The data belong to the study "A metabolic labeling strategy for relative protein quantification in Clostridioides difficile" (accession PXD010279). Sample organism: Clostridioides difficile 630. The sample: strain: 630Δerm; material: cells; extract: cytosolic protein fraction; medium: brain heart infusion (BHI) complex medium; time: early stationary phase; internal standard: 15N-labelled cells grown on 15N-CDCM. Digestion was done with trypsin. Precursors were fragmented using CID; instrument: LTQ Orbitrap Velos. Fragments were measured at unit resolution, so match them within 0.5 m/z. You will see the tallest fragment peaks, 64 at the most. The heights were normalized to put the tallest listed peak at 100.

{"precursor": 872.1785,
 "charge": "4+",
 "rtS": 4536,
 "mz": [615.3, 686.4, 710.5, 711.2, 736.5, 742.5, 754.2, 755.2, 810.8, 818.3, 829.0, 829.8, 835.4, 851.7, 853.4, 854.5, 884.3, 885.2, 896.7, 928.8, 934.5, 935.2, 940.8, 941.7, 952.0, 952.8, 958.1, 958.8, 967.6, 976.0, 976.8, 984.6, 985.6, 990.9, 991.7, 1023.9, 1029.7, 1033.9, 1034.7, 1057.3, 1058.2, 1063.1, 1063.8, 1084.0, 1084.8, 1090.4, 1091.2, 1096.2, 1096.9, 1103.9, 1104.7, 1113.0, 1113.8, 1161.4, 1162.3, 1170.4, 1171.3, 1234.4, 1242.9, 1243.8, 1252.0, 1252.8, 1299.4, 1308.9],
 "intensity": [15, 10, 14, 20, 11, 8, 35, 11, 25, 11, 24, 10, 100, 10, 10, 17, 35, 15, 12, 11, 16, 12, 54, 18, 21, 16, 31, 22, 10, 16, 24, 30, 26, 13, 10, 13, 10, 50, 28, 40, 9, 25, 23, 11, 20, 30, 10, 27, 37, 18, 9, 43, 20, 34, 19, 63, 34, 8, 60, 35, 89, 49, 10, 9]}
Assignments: 884.3 [y17^2+], 940.8 [y18^2+], 976.0 [y19^2+], 1084.0 [y21^2+], 1113.0 [y22^2+], 1170.4 [y23^2+], 1252.0 [y24^2+], 958.1 [y28^3+], 615.3 [b6], 686.4 [b7], 984.6 [b10], 853.4 [b9-18], 1033.9 [b20^2+ or y20^2+]
Top candidate: AEVTDVANAIYDGTDAIM(ox)LSGETAAGKYPVEAVK (confidence 90%)
Modifications: oxidation on M18
Elemental formula: C151H241N37O55S
Theoretical neutral mass: 3484.6919 Da
Explained intensity: 29%
Protein: Pyruvate kinase (pyk, Q180P2)
Position in protein: 295-328
Precursor neutral mass: 3484.685 Da